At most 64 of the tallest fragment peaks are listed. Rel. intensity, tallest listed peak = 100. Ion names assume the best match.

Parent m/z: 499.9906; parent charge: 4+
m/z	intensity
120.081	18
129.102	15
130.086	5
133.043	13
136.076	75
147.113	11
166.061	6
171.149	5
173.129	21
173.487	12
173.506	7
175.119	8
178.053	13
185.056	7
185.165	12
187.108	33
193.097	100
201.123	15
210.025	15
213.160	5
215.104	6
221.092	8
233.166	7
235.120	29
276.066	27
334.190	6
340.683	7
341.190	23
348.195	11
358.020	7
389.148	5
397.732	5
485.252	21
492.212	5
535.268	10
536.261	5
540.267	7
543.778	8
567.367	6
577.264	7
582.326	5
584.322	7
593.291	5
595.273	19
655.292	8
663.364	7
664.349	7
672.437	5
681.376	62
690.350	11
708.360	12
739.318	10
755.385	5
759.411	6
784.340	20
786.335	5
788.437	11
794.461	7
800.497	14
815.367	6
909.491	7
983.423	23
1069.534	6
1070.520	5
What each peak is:
147.113,y(1)+
348.195,y(3)+
485.252,y(4)+
584.322,y(5)+
681.376,y(6)+
341.190,y(6)++
794.461,y(7)+
397.732,y(7)++
909.491,y(8)+
1069.534,y(9)+
535.268,y(9)++
221.092,b(2)+
815.367,b(7)+
129.102,y(1)-H2O+
130.086,y(1)-NH3+
663.364,y(6)-H2O+
664.349,y(6)-NH3+
193.097,a(2)+
235.120,internal PH
276.066,internal C[+57.0215]D
334.190,internal PVH
595.273,internal PHLC[+57.0215]S
708.360,internal PHLC[+57.0215]SI
133.043,immonium C(cam)
136.076,immonium Y
Matches:
1. GYPHLC[+57.0215]SIC[+57.0215]DLPVHSNK (99%)
Theoretical neutral mass: 1995.9295 Da
Error: +1.9 ppm
Share of listed intensity explained: 57%
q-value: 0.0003
Observed mass: 1995.933 Da
Residues the ladder does not order: G1-Y2, P3-S7, S15-N16

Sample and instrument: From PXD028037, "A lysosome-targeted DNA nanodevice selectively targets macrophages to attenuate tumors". Organism(s): Mus musculus. Protein cleavage by trypsin. Instrument: Orbitrap Fusion Lumos (fragmentation by HCD).